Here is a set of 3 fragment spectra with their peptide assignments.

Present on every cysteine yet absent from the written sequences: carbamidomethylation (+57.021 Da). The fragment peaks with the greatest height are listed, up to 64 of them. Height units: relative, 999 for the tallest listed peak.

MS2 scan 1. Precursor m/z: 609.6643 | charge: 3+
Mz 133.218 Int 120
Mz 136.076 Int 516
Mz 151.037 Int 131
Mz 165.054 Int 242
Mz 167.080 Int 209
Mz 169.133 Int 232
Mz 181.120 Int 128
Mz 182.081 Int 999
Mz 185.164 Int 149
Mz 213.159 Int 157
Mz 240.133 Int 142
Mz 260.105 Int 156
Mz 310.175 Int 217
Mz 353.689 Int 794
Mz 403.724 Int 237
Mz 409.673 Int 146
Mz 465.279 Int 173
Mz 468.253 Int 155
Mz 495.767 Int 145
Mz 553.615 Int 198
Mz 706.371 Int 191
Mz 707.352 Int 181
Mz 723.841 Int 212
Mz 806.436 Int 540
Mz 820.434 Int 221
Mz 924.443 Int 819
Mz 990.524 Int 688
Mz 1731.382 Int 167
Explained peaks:
y1: 182.081
y2: 310.175
y7: 806.436
y7^2: 403.724
y9: 990.524
y9^2: 495.767
b2: 260.105
b6-18: 706.371
b6-17: 707.352
b6-18^2: 353.689
b7-17: 820.434
internal ITIH: 465.279
Imm-Y: 136.076
Peptide matches:
  QMITIHLPSPVTAQKY, probability 90%
Modified residues: none; Cleavages seen: 5 of 15; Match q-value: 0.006; Source protein: Elongation factor 2 (Eef2, P58252); Location: 352-367; Order not fixed by the main ion series: Q1-M2, I3-L7, P8-S9, P10-Q14

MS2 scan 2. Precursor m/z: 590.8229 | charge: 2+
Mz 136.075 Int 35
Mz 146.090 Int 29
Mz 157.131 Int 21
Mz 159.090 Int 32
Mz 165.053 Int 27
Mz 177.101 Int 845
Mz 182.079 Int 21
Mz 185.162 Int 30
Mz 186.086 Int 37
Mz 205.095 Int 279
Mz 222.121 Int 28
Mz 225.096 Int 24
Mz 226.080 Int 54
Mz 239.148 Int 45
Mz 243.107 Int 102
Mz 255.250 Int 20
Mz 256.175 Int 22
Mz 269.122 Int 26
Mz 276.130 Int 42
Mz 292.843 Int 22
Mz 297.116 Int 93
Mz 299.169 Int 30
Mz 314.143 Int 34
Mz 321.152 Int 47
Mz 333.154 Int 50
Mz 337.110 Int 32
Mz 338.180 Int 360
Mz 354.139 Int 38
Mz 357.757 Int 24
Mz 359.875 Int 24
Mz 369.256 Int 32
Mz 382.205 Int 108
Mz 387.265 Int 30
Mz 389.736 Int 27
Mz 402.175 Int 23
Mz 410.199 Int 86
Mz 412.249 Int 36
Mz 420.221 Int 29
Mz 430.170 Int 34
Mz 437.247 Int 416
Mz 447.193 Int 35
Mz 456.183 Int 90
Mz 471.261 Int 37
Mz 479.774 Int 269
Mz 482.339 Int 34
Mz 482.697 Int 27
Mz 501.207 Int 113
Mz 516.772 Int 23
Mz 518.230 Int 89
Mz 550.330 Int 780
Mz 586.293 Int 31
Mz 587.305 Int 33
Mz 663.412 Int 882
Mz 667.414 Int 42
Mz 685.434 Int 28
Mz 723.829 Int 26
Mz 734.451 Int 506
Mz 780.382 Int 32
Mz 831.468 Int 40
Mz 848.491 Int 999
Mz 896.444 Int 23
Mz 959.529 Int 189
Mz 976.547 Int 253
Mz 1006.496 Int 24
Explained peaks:
y1: 182.079
y2: 338.180
y3: 437.247
y4: 550.330
y5: 663.412
y6: 734.451
y7: 848.491
y8: 976.547
b2: 205.095
b3: 333.154
b4: 447.193
b5: 518.230
y2-17: 321.152
y3-17: 420.221
y7-17: 831.468
y8-17: 959.529
b4-17: 430.170
b5-17: 501.207
a2: 177.101
internal NA: 186.086
internal QN: 243.107
internal VR: 256.175
internal FQ: 276.130
internal NAL: 299.169
internal QNA: 314.143
internal IVR: 369.256
internal NALI: 412.249
internal LIVR: 482.339
Imm-Y: 136.075
Peptide matches:
  GFQNALIVRY, probability 95%
Modified residues: none; Cleavages seen: 8 of 9; Order not fixed by the main ion series: G1-F2

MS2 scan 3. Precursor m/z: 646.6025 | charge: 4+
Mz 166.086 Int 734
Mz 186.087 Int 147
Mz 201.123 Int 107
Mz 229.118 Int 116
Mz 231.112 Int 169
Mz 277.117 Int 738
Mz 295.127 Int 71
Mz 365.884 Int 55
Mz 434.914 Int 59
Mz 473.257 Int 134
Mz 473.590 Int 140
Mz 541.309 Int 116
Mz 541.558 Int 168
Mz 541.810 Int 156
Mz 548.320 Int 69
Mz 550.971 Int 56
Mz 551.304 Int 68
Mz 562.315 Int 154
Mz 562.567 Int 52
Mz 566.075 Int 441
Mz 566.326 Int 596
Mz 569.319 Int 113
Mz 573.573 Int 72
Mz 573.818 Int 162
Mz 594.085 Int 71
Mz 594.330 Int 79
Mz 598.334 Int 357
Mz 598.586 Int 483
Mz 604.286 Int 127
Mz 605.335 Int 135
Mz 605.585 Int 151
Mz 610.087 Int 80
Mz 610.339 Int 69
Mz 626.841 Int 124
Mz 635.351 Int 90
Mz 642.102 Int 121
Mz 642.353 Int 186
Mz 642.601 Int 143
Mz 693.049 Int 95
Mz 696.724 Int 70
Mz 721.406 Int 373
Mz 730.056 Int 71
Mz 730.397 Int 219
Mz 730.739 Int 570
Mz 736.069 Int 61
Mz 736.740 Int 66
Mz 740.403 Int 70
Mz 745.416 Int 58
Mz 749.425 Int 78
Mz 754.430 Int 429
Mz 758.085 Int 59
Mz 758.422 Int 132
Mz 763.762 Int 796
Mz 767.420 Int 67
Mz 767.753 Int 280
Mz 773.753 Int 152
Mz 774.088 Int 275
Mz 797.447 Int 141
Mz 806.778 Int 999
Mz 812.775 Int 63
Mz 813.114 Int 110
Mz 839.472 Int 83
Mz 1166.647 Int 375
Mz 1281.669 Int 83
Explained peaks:
y1: 166.086
y2: 295.127
y7: 749.425
y11^2: 573.818
y12^3: 434.914
y13^3: 473.257
b2: 186.087
b7: 740.403
b8: 839.472
b11: 1166.647
b12: 1281.669
b15^3: 550.971
b20^3: 693.049
b21^3: 730.739
b22^3: 763.762
b23^3: 806.778
y2-18: 277.117
p-18^4: 642.102
p-17^4: 642.353
internal VE-28: 201.123
internal VE: 229.118
y13^3 isotope: 473.590
b15^3 isotope: 551.304
p-17^4 isotope: 642.601
Peptide matches:
  GQVERAVVIVDDRGRPSGKGIVEF, probability 99%
Modified residues: none; Cleavages seen: 12 of 23; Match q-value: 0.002; Source protein: Non-POU domain-containing octamer-binding protein (Nono, Q99K48); Location: 174-197; Order not fixed by the main ion series: G1-Q2, V3-V7, I9-D11, G14-R15, P16-S17, G18-G20

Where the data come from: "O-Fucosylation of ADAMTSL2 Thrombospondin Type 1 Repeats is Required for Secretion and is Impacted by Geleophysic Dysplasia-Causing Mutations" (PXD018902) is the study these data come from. Species: Mus musculus. The study maps glycan modifications on the thrombospondin type 1 repeats of ADAMTSL2, including O-fucosylation, glucose-fucose elongation, C-mannosylation and N-glycosylation. Recombinant mouse ADAMTSL2 (wild type or the geleophysic dysplasia mutant S641L) was expressed in HEK293T cells, purified and digested with trypsin or chymotrypsin for glycopeptide mass spectrometry. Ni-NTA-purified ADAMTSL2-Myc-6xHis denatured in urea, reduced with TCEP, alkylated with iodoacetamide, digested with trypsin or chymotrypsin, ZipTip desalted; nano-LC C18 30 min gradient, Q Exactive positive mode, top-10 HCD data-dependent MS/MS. Digestion: chymotrypsin. The instrument in this experiment was Q Exactive; ions were fragmented by HCD.